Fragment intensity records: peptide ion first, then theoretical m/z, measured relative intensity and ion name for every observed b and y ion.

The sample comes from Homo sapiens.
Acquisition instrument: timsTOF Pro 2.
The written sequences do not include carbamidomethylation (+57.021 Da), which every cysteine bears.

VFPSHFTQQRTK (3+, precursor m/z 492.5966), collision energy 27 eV
247.1441	22	b2
404.2616	15	y3
523.2805	35	y8++
532.3202	11	y4
566.7965	19	y9++
615.3229	100	y10++
660.3787	16	y5
688.8571	19	y11++
761.4265	17	y6
908.4949	18	y7
1045.5537	13	y8
1132.5858	5	y9

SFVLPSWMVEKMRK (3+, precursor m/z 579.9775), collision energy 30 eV
303.2139	48	y2
334.1761	100	b3
554.2937	48	y8++
562.3494	49	y4
631.3450	51	b6
646.3361	33	y10++
702.8782	59	y11++
752.4124	37	y12++
921.5009	10	y7
1107.5802	28	y8
1291.6649	34	y10

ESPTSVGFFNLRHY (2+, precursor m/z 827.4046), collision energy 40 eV
319.1401	100	y2
475.2412	95	y3
502.2144	94	b5
588.3253	83	y4
601.2828	42	b6
658.3043	85	b7
702.3682	73	y5
849.4366	43	y6
996.5050	22	y7
1053.5265	83	y8
1152.5948	62	y9
1179.5681	35	b11
1239.6270	80	y10

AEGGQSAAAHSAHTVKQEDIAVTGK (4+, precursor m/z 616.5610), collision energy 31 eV
638.7869	67	b14++
703.3985	39	y7
713.3884	87	y13++
792.4230	100	y15++
860.9525	82	y16++
931.9896	86	y18++
960.4996	53	y9
967.5081	62	y19++
1088.5946	35	y10